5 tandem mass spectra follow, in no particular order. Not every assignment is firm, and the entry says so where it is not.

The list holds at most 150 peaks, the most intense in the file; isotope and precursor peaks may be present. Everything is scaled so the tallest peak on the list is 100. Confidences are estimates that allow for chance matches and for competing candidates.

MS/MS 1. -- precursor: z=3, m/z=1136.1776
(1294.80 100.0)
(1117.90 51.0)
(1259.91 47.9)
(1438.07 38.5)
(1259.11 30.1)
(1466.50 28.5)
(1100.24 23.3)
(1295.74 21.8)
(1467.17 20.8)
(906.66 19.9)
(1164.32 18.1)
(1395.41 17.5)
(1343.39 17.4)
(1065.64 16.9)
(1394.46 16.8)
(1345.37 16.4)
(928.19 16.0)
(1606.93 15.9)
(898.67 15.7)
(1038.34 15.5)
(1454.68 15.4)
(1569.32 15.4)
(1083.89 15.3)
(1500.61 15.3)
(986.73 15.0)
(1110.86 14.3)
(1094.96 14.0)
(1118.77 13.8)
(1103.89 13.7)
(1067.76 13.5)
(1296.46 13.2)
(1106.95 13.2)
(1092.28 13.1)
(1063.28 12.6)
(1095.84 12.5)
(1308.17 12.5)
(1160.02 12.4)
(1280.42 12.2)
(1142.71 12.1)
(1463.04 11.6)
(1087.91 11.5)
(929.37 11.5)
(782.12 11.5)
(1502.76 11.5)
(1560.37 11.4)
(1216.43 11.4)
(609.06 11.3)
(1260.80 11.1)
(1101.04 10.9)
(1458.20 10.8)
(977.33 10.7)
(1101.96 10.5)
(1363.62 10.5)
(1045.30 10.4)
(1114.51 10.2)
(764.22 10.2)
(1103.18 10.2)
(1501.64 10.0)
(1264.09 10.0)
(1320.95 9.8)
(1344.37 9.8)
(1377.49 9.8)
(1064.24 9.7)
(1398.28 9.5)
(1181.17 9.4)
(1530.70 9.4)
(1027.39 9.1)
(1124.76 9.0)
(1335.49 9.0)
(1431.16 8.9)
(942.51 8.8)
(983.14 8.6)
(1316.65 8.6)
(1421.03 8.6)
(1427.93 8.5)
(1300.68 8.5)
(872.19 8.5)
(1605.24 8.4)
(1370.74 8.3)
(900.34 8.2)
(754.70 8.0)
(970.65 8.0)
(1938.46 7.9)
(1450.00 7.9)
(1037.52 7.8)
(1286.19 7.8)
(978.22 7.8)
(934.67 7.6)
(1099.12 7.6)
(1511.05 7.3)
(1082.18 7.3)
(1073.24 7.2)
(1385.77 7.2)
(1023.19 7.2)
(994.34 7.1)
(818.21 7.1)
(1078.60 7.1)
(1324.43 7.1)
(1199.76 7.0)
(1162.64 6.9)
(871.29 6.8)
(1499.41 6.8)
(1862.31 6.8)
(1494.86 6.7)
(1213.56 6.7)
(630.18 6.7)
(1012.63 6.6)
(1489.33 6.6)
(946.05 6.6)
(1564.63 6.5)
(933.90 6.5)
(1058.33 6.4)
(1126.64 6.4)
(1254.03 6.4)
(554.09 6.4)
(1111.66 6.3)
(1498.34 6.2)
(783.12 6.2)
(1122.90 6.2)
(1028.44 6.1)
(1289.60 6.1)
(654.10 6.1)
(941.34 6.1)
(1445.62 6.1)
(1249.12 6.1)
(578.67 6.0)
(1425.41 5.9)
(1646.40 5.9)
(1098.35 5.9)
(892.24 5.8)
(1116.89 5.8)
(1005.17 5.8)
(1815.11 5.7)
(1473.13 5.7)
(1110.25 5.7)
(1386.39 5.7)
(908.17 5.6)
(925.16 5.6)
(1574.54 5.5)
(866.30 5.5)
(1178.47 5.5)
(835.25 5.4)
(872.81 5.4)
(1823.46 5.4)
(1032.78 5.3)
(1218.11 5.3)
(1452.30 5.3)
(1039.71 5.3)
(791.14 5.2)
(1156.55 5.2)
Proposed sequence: EEGSAGSTVAGTESNEENRENDDESEALPLLR via the M+1 peak - 0.90
Bond coverage: 11 of 31; Order not fixed by the main ion series: E1-A5, S7-V9, G11-N15, E16-R19, E20-D22, S25-A27, P29-R32
Fragment ions: 1294.80 y23^2 | 1438.07 y26^2 | 1259.11 y22^2 | 1467.17 y27^2 | 898.67 y8 | 1454.68 b28^2 | 1500.61 y13 | 1142.71 y10 | 1501.64 y13 13C | 1377.49 b15 | 1398.28 b27^2 | 1181.17 b23-18^2 | 1027.39 y9 | 1028.44 y9 13C

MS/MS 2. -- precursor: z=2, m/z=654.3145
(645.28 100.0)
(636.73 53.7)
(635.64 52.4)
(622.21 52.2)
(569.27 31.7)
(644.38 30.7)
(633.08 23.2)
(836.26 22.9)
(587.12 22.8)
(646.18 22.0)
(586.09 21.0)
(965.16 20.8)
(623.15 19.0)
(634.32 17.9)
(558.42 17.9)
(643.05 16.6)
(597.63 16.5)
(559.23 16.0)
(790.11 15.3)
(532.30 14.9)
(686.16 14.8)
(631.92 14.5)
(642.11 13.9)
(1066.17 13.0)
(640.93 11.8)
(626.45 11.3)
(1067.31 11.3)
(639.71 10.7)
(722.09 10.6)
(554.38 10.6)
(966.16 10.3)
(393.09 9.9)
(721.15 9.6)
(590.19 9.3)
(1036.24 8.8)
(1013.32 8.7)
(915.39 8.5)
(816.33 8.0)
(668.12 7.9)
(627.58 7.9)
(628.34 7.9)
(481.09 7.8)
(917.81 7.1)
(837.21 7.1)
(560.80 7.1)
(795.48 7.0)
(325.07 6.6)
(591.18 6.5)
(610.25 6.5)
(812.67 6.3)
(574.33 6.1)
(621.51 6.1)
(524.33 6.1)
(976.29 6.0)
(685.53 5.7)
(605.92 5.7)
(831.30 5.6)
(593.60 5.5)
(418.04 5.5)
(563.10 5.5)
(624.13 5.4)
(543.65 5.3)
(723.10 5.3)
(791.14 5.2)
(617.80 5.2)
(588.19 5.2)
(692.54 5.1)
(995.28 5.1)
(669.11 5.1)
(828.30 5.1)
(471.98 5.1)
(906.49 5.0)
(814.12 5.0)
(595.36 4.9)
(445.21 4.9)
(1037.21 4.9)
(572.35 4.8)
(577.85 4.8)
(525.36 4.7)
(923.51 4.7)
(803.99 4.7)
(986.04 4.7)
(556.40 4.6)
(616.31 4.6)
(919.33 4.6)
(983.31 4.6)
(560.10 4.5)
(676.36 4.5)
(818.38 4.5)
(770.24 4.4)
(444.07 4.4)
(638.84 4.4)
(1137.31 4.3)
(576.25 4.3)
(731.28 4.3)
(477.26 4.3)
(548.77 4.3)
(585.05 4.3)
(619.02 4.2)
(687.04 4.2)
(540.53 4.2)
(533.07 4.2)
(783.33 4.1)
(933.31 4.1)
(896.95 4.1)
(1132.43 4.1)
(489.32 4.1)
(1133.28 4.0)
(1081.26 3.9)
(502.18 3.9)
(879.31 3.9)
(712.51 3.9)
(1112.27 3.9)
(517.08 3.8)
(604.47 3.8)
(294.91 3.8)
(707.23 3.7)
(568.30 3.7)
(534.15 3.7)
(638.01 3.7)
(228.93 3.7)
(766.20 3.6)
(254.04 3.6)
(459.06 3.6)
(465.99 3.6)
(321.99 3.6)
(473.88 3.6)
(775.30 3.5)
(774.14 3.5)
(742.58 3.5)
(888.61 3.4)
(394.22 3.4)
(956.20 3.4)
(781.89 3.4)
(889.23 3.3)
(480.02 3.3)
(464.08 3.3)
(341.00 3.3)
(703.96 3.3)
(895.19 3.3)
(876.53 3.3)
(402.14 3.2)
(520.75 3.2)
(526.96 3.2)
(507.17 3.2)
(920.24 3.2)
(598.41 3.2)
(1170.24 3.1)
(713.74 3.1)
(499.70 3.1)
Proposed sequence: GITAEDVNN[+0.9840]AFR - 0.75 or GITAEDVN[+0.9840]NAFR - 0.25
These differ only in where the modification sits.
Fragment ions (top candidate): 645.28 p-18^2 | 622.21 y5 | 569.27 y10^2 | 836.26 y7 | 587.12 b6 | 965.16 y8 | 623.15 y5 13C | 686.16 b7 | 966.16 y8 13C | 393.09 y3 | 721.15 y6 | 1036.24 y9 | 915.39 b9 | 837.21 y7 13C | 325.07 b4-18 | 588.19 b6 13C | 1037.21 y9 13C | 444.07 a5 | 687.04 b7 13C | 254.04 b3-18 | 321.99 y2 | 394.22 y3 13C

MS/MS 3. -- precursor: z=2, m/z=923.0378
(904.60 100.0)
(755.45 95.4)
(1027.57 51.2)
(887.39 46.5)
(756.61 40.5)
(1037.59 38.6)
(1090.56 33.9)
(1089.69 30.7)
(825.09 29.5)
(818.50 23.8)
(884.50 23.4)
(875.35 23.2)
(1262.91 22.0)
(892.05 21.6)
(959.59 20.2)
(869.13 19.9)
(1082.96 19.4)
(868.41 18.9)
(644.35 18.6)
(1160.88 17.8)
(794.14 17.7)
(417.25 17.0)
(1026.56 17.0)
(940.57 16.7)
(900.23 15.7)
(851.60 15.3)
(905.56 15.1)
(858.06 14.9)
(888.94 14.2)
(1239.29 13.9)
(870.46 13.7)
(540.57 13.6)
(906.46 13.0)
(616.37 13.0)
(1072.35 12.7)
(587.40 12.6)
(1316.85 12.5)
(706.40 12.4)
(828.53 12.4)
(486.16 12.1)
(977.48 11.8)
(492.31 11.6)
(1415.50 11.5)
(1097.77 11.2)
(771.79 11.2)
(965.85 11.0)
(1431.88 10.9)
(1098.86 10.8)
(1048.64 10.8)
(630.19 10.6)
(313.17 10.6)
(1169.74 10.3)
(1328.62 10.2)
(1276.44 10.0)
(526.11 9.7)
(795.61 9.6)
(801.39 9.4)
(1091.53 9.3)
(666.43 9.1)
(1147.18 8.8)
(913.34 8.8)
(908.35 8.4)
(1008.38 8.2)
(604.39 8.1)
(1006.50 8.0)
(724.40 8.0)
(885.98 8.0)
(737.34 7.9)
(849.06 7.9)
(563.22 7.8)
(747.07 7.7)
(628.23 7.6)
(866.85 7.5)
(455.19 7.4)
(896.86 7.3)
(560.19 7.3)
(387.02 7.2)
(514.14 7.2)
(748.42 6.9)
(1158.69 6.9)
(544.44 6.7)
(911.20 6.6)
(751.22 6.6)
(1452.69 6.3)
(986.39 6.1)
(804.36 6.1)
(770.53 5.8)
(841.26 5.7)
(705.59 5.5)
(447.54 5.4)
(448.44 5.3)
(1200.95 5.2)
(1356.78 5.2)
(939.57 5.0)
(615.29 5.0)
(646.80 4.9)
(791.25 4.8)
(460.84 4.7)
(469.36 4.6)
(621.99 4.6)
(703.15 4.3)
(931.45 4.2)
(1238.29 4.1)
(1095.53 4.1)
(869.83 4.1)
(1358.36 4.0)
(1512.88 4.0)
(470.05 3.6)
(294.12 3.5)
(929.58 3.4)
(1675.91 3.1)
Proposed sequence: YAVASALAASAIPSLVLAR via the M+1 peak - 0.90
Bond coverage: 8 of 18; Order not fixed by the main ion series: A2-S5, L7-A8, P13-R19
Fragment ions: 755.45 y7 | 887.39 b10-18 | 756.61 y7 13C | 1089.69 b12 | 818.50 b9 | 868.41 y8 | 1026.56 y10 | 851.60 y8-17 | 492.31 b5 | 1097.77 y11 | 913.34 p-18^2 | 737.34 y7-18 | 563.22 b6 | 1158.69 a13 | 841.26 y18^2 | 939.57 y9

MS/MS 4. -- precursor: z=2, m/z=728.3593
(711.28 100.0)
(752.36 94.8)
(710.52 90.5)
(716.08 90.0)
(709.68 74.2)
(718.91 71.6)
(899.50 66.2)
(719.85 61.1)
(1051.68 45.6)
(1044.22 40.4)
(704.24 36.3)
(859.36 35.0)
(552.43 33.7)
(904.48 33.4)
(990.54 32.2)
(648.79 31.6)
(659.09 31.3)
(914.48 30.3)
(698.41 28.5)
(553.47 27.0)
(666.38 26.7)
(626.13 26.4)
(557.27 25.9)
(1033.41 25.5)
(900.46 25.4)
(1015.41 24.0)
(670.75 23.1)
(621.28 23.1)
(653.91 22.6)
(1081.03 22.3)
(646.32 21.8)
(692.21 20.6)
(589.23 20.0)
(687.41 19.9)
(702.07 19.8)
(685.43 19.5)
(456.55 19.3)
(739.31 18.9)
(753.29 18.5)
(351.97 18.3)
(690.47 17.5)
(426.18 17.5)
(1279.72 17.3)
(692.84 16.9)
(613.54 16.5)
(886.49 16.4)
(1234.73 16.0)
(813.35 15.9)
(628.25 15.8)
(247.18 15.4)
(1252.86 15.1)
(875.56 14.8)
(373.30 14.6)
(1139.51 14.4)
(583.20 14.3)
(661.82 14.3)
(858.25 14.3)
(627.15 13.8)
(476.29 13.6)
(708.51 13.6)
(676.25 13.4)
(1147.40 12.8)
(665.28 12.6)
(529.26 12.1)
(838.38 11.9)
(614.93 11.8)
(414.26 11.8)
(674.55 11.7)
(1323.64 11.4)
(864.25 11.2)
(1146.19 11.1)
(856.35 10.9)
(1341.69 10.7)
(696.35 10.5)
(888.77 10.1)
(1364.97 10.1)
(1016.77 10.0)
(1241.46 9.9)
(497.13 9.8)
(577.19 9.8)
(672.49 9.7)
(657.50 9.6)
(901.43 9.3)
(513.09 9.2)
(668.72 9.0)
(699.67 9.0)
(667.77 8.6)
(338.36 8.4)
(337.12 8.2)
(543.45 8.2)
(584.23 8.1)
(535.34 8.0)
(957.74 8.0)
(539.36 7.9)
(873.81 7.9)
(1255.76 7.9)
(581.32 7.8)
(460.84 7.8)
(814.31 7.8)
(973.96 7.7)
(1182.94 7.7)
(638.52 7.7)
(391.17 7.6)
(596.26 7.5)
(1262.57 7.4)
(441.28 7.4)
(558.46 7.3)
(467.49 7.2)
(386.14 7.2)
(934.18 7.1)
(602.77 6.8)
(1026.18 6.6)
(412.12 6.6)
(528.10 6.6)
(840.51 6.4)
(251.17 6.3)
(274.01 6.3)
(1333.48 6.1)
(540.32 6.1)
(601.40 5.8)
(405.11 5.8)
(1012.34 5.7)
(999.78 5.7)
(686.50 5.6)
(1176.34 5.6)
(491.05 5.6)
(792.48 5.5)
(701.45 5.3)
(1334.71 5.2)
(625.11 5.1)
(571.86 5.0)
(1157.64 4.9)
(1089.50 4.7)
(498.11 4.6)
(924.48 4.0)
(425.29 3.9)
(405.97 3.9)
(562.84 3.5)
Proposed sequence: DVNDLFSIFSNGK - 0.99
Mass error: -0.1 ppm; Bond coverage: 6 of 12; Order not fixed by the main ion series: D1-V2, N3-L5, S10-K13
Fragment ions: 752.36 y7 | 718.91 p-18^2 | 899.50 y8 | 1051.68 b9 | 704.24 b6 | 552.43 y5 | 904.48 b8 | 557.27 b5 | 900.46 y8 13C | 687.41 b6-17 | 753.29 y7 13C | 426.18 b4-18 | 886.49 b8-18 | 665.28 y6 | 529.26 a5 | 1241.46 y11 | 539.36 b5-18 | 558.46 b5 13C | 405.11 y4

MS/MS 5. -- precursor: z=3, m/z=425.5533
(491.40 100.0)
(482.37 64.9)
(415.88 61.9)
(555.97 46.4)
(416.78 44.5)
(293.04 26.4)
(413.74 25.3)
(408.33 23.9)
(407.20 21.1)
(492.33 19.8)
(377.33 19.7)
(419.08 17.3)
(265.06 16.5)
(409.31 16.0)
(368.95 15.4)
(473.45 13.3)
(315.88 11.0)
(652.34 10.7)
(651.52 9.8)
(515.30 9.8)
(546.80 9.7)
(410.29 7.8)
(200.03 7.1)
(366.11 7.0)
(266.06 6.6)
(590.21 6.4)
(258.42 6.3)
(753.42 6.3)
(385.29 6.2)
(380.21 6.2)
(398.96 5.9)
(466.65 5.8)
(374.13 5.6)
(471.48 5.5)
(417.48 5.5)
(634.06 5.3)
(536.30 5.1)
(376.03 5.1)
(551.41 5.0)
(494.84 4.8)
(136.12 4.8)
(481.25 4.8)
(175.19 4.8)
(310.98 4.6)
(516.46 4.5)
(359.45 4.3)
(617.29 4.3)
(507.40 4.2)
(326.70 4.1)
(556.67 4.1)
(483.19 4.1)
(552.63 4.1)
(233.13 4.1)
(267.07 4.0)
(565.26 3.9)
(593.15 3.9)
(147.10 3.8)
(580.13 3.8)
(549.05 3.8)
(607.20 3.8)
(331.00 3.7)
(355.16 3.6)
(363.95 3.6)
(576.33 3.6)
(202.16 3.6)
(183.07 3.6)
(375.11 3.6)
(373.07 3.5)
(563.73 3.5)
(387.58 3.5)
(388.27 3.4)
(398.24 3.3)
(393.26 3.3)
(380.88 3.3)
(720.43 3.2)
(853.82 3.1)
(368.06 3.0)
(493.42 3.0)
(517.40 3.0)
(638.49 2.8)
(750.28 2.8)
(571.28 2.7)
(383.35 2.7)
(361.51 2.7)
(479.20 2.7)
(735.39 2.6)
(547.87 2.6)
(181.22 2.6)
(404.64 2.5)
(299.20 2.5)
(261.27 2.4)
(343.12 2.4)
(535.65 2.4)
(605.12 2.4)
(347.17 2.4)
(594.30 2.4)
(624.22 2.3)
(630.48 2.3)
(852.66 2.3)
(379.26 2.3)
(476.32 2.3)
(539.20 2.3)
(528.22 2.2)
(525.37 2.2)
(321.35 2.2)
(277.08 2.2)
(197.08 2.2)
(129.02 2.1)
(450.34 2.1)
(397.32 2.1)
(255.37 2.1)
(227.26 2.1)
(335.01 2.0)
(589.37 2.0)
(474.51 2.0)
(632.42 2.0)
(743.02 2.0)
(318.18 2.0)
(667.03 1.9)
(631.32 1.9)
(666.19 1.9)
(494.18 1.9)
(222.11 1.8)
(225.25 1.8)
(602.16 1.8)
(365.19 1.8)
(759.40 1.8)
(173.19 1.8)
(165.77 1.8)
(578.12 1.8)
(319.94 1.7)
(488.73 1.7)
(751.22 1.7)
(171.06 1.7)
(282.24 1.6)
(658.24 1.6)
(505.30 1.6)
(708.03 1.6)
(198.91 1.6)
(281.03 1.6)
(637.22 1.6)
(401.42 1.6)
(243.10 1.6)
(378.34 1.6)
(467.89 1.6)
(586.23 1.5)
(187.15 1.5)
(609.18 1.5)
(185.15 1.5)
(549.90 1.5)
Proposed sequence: YEEVTHPGTLK via the M+1 peak - 0.99
Bond coverage: 6 of 10; Order not fixed by the main ion series: E3-V4, P7-L10
Fragment ions: 491.40 y9^2 | 482.37 y9-18^2 | 555.97 y10^2 | 293.04 b2 | 377.33 y7^2 | 265.06 a2 | 652.34 y6 | 515.30 y5 | 546.80 y10-18^2 | 753.42 y7 | 516.46 y5 13C | 147.10 y1

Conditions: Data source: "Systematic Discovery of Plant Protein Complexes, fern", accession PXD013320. The sample analysed here came from Ceratopteris richardii. For digestion, trypsin was used. Which instrument? Orbitrap Fusion. MS2 resolution: low (0.5 m/z tolerance).